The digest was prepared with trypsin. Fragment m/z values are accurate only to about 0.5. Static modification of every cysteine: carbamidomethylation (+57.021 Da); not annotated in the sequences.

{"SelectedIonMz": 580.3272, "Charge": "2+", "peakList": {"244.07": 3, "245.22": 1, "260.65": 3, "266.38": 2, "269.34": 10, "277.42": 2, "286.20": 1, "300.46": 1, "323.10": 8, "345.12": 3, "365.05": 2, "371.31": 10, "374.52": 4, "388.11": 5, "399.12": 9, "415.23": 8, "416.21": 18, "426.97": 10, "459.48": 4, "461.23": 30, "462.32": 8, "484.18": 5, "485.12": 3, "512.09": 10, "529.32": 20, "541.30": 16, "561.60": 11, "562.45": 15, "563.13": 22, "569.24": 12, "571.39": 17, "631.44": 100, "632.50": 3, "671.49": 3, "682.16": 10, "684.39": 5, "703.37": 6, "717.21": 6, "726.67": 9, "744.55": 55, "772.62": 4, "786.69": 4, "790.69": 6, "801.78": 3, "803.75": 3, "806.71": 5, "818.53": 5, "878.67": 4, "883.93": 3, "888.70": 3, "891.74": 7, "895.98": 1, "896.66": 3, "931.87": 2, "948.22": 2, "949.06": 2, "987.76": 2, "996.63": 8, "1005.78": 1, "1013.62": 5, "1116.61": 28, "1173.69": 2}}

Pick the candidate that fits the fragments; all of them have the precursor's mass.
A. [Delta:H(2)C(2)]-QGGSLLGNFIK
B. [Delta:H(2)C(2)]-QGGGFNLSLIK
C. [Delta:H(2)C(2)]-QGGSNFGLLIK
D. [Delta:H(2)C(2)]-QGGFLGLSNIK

D fits best. Matched b and y ions: 6 for A, 6 for B, 6 for C and 13 for D.

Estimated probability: 0.90
Peaks accounted for:
* 269.34 = b(3)
* 399.12 = b(4)-NH3
* 416.21 = b(4)
* 461.23 = y(4)
* 462.32 = y(4) M+1
* 529.32 = b(5)
* 569.24 = b(6)-NH3
* 571.39 = precursor-H2O++
* 631.44 = y(6)
* 632.50 = y(6) M+1
* 671.49 = a(7)
* 744.55 = y(7)
* 996.63 = b(10)-NH3
* 1013.62 = b(10)